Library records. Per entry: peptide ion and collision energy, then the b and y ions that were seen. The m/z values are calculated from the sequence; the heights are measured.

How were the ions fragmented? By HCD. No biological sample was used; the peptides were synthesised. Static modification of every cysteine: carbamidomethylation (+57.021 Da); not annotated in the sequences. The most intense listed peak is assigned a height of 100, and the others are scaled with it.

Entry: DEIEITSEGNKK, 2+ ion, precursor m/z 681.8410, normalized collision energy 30
147.11 61 y1+
245.08 100 b2+
358.16 67 b3+
487.20 33 b4+
559.81 29 y10++
662.35 46 y6+
763.39 83 y7+
876.48 66 y8+
1005.52 94 y9+

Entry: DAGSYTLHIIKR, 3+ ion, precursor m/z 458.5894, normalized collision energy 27
175.12 5 y1+
187.07 16 b2+
244.09 5 b3+
303.21 1 y2+
331.12 1 b4+
333.72 4 y5++
390.27 3 y6++
416.30 5 y3+
440.79 8 y7++
522.32 16 y8++
529.38 6 y4+
565.84 14 y9++
594.35 100 y10++
629.87 3 y11++
666.44 11 y5+
779.53 5 y6+
880.57 4 y7+

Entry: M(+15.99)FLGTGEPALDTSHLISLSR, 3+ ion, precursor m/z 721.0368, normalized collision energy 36
175.12 22 y1+
262.15 25 y2+
295.11 97 b2+
408.20 76 b3+
462.27 53 y4+
575.35 52 y5+
621.35 20 y11++
656.86 14 y12++
688.44 17 y6+
705.39 100 y13++
825.49 38 y7+
912.53 46 y8+
1013.57 65 y9+
1128.60 74 y10+
1241.68 30 y11+
1312.72 27 y12+
1409.77 73 y13+
1595.84 12 y15+

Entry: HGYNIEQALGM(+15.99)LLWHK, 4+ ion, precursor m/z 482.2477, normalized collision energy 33
147.11 22 y1+
195.09 13 b2+
236.60 4 b4++
284.17 27 y2+
358.15 13 b3+
422.23 4 y6++
450.74 17 y7++
457.21 3 b8++
470.25 18 y3+
472.19 100 b4+
507.28 9 y8++
542.80 10 y9++
583.34 13 y4+
585.28 57 b5+
696.42 11 y5+
714.32 11 b6+
900.48 15 y7+
1013.56 8 y8+
1084.60 4 y9+